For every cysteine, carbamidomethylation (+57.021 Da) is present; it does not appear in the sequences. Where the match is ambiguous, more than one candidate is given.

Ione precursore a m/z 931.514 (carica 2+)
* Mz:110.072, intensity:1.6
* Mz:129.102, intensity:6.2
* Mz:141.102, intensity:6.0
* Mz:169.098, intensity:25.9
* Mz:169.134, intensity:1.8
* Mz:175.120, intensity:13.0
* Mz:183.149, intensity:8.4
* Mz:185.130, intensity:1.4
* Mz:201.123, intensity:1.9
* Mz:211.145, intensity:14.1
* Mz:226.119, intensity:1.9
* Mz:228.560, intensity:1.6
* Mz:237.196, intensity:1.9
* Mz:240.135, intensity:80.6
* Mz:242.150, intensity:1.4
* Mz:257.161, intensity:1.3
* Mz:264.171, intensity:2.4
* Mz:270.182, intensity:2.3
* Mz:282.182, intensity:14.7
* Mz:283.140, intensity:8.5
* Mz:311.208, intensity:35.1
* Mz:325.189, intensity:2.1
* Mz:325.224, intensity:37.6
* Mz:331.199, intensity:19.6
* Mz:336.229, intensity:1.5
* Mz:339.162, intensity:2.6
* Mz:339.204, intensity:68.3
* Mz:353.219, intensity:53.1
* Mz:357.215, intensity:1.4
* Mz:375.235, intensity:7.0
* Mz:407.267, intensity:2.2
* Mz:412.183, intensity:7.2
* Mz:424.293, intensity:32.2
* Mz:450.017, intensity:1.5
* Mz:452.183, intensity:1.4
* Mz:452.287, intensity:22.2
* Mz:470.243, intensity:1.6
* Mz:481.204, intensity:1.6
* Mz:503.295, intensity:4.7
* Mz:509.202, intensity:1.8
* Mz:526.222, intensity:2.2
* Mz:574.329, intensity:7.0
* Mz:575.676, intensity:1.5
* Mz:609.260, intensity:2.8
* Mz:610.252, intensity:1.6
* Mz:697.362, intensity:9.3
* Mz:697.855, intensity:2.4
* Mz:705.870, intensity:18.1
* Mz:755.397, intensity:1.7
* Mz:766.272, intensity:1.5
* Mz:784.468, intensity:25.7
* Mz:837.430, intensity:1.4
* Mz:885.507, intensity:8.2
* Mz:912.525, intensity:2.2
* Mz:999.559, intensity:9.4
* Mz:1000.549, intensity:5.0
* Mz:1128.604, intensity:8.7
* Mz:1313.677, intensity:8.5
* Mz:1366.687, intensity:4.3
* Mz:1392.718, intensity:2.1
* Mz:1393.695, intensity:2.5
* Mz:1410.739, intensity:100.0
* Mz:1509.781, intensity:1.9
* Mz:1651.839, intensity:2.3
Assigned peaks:
mz,ion
175.120,y1 +R
375.235,y3 +SI
503.295,y4 +Q
574.329,y5 +A
784.468,y7 +PI
885.507,y8 +T
999.559,y9 +N
1128.604,y10 +E
1313.677,y12 +GQ
1410.739,y13 +P
705.870,y13(2+)
1509.781,y14 +V
755.397,y14(2+)
211.145,b2 +IP
282.182,b3 +A
353.219,b4 +A
452.287,b5 +V
1392.718,y13-H2O
1393.695,y13-NH3
697.362,y13-NH3(2+)
264.171,b3-H2O
183.149,a2
325.224,a4
424.293,a5
141.102,PA-CO internal
169.098,PA internal
185.130,IA internal
201.123,SI internal
240.135,PAA internal
242.150,AAV internal
283.140,PGQ internal
325.189,AVPG internal
339.204,PAAV internal
412.183,PGQE internal
526.222,PGQEN internal
Suggested sequence: IPAAVPGQENTPIAQSIR
How sure: 99%
Lower-ranked matches: none
Mods: none
Theoretical neutral mass: 1861.0058 Da
Explained intensity: 84%
Bond coverage: 13 of 17
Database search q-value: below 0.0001
Source protein: FAR1 domain-containing protein (NCU07855, Q7SBV3)
Protein positions: 407-424
Organism: Neurospora crassa

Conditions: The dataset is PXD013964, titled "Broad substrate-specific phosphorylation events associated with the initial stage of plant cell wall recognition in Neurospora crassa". Origin (species): Neurospora crassa. Conditions of this sample: strain: FGSC 2489; genotype: wild type; medium: Vogel's salts, pre-grown on 2% sucrose; treatment: D-xylose; dose: 2 mM; time: 2 minute. The digesting enzyme was trypsin. Acquisition was done on Q Exactive.